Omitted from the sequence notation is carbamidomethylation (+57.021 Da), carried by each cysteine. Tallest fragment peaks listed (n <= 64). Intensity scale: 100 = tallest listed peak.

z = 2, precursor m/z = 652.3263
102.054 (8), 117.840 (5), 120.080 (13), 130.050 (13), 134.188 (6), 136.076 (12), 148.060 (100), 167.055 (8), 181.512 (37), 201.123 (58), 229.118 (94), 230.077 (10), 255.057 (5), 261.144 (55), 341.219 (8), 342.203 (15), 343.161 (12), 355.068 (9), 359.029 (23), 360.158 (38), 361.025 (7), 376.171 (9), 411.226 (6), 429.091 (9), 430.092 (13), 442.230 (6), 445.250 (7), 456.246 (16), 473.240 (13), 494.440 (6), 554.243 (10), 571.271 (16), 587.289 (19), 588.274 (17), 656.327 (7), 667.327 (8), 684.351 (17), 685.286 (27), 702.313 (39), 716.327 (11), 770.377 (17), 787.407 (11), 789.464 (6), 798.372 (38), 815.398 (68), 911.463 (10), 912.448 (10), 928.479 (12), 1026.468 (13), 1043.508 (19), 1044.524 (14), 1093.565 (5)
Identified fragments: y1 148.060; y2 261.144; y3 376.171; b2 229.118; b3 360.158; b4 473.240; b5 588.274; b6 702.313; b7 815.398; b8 928.479; b9 1043.508; y1-H2O 130.050; b6-NH3 685.286; b7-NH3 798.372; b8-NH3 911.463; b9-NH3 1026.468; a2 201.123; a4 445.250; int DN 230.077; int NLL 341.219; int LLD 342.203; int LDN 343.161; int LDNL 456.246; imm E 102.054
Peptide: VEMLDNLLDIE - almost certain
Modifications: none
Chemical formula: C56H94N12O21S
Calculated mass: 1302.6377 Da
Precursor mass error: +0.3 ppm
Share of listed intensity explained: 69%
Bond coverage: 9 of 10
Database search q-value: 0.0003
Protein: Poly [ADP-ribose] polymerase 1 (PARP1, P09874)
Residues: 762-772
Taxon: Homo sapiens
Observed mass: 1302.638 Da

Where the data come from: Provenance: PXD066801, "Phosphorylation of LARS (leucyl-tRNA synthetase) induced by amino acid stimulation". Organism: Homo sapiens. Conditions of this sample: strain: HEK293T; material: cells; genotype: overexpression of FLAG-tagged LARS; extract: anti-FLAG affinity purification, in-gel digest of LARS band. Peptides were produced with trypsin as the protease. Instrument for these spectra: Orbitrap Eclipse.